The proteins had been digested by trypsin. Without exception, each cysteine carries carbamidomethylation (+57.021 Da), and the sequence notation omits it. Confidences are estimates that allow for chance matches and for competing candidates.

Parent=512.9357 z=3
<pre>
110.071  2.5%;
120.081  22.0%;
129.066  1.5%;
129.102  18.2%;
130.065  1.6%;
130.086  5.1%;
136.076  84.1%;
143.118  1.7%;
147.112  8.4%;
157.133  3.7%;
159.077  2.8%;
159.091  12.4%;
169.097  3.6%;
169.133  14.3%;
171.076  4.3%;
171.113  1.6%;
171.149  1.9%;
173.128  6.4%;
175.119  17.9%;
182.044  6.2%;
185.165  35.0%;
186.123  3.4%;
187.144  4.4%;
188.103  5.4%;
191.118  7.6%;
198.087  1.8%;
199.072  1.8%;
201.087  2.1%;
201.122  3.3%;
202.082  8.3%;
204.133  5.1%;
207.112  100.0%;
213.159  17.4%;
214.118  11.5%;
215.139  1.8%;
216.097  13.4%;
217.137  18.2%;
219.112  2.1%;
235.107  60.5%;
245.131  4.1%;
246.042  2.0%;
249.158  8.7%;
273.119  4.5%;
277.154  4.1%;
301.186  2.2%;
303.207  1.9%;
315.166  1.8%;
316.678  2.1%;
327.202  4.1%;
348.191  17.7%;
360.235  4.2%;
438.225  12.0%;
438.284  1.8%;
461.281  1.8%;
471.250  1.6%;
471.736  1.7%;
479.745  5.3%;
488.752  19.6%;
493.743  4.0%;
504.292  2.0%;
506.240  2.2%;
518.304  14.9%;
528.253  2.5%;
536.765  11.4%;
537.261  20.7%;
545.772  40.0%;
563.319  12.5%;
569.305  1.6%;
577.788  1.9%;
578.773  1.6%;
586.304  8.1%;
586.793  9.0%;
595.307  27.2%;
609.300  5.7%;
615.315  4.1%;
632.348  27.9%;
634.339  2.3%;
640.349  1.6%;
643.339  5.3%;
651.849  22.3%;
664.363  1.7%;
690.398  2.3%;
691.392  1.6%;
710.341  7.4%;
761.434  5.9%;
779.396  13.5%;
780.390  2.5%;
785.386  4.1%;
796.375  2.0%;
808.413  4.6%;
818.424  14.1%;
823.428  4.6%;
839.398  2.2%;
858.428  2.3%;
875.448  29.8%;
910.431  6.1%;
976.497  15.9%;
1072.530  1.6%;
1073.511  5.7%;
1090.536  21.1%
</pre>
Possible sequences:
1. AYLVNTGWNGTGKR (99%)
PTMs: none | Monoisotopic mass: 1535.7845 Da | Share of listed intensity explained: 73% | Bonds covered: 11 of 13 | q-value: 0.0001 | Measured neutral mass: 1535.785 Da
Identified fragments: 136.076 -> Imm-Y, 159.077 -> int(TG), 159.091 -> Imm-W, 175.119 -> y1, 185.165 -> int(LV-CO), 186.123 -> int(GK), 188.103 -> int(NT-CO), 198.087 -> int(NT-H2O), 207.112 -> a2, 213.159 -> int(LV), 214.118 -> int(VN), 216.097 -> int(NT), 235.107 -> b2, 249.158 -> int(YL-CO), 273.119 -> int(NTG), 277.154 -> int(YL), 315.166 -> int(VNT), 316.678 -> y6(2+), 327.202 -> int(LVN), 348.191 -> b3, 360.235 -> y3, 438.225 -> y8(2+), 461.281 -> y4, 479.745 -> y9-H2O(2+), 488.752 -> y9(2+), 518.304 -> y5, 536.765 -> y10-H2O(2+), 537.261 -> y10-NH3(2+), 545.772 -> y10(2+), 586.304 -> y11-H2O(2+), 586.793 -> y11-NH3(2+), 595.307 -> y11(2+), 615.315 -> y6-NH3, 632.348 -> y6, 643.339 -> y12-NH3(2+), 651.849 -> y12(2+), 818.424 -> y7, 858.428 -> y8-NH3, 875.448 -> y8, 976.497 -> y9, 1072.530 -> y10-H2O, 1073.511 -> y10-NH3, 1090.536 -> y10